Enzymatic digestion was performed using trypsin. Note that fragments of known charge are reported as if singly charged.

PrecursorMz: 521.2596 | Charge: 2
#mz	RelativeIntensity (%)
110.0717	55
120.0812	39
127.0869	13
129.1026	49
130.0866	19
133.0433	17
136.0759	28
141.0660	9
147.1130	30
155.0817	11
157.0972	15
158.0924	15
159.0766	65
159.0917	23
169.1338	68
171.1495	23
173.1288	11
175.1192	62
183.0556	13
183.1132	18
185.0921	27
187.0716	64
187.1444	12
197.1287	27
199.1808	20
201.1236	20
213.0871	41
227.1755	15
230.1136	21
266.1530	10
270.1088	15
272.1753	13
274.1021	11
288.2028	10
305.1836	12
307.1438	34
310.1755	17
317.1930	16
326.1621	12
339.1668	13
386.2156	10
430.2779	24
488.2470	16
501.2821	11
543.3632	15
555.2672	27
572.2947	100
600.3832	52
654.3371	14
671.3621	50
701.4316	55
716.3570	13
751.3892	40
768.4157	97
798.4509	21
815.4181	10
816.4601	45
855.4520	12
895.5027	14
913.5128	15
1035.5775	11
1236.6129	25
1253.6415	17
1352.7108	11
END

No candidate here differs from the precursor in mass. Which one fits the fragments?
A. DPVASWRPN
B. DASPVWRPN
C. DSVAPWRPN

Candidate B: DASPVWRPN.

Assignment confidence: very strong
Annotation: a2 at 159.0766 | immonium W at 159.0917 | b2 at 187.0716 | y2-NH3 at 213.0871 | y2 at 230.1136 | b3 at 274.1021 | y3 at 386.2156 | y4-NH3 at 555.2672 | y4 at 572.2947 | y5-NH3 at 654.3371 | y5 at 671.3621 | y6-NH3 at 751.3892 | y6 at 768.4157 | y7 at 855.4520